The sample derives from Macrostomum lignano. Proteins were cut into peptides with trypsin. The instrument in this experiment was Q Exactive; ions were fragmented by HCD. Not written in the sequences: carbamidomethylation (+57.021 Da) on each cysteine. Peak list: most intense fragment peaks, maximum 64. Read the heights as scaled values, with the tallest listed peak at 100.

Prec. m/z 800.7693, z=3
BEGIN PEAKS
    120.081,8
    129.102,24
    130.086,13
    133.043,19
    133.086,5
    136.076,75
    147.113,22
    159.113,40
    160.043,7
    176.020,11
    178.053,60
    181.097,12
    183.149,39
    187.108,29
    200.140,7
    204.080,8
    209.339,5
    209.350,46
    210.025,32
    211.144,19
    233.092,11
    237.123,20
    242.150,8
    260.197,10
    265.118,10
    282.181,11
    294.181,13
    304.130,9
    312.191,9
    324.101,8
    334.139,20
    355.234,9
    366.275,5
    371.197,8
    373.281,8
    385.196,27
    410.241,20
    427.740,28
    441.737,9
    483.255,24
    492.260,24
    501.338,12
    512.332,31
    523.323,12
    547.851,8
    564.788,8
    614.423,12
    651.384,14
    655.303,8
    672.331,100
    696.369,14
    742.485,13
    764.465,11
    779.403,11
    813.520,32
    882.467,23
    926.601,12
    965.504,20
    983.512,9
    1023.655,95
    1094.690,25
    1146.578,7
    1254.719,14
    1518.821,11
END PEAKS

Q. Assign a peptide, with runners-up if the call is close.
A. SVAKGDNPITYCAPLAQLQLLK
P(correct): 99%
Close rivals: none close

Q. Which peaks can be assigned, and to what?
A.
129.102	y1-H2O
130.086	y1-NH3
133.043	Imm-C(cam)
136.076	Imm-Y
147.113	y1
159.113	a2
183.149	internal PI-CO
187.108	b2
200.140	internal AK
211.144	internal PI
237.123	internal TY-CO
242.150	internal QL
260.197	y2
265.118	internal TY
282.181	internal APL
294.181	internal PIT-H2O
312.191	internal PIT
324.101	internal YC
355.234	internal LQL
373.281	y3
385.196	b8++
410.241	internal PLAQ
441.737	b9++
483.255	b10-H2O++
492.260	b10++
501.338	y4
512.332	y9++
523.323	internal PLAQL
547.851	y10++
564.788	b11-H2O++
614.423	y5
651.384	internal PLAQLQ
655.303	b7-NH3
672.331	b7
742.485	y6
813.520	y7
882.467	b9
926.601	y8
965.504	b10-H2O
983.512	b10
1023.655	y9
1094.690	y10
1146.578	b11
1254.719	y11
1518.821	y13